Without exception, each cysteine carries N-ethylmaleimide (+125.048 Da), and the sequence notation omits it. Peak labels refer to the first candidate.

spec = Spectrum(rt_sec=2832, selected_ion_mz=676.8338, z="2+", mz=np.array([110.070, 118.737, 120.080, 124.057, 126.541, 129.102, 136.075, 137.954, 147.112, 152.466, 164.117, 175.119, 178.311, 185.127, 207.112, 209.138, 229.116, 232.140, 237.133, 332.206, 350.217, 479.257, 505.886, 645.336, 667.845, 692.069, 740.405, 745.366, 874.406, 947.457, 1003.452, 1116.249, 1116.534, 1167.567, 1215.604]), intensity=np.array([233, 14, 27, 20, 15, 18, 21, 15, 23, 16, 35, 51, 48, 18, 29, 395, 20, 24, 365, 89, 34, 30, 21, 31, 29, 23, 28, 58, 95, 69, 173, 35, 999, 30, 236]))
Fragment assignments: 1116.53 (y9); 209.14 (a2); 237.13 (b2); 1215.60 (y10); 110.07 (imm. H); 1003.45 (y8); 874.41 (y7); 332.21 (b3-H2O); 745.37 (y6); 175.12 (y1); 350.22 (b3); 479.26 (b4); 232.14 (y2); 185.13 (internal-LA)
Proposed sequence: HVLEECLATGR - 0.99
Chemical formula: C57H93N17O19S; Monoisotopic mass: 1351.6554 Da; Precursor error: -1.8 ppm; Residues whose order the peaks leave open: C6-T9

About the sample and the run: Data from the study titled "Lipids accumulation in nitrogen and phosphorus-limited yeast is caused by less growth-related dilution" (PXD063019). Species in the dataset: Yarrowia lipolytica and Rhodotorula toruloides. Sample conditions: strain: IFO0880; material: cells; method: label-free data-dependent acquisition, Orbitrap Fusion Lumos. Protease: trypsin. Fragmentation by HCD.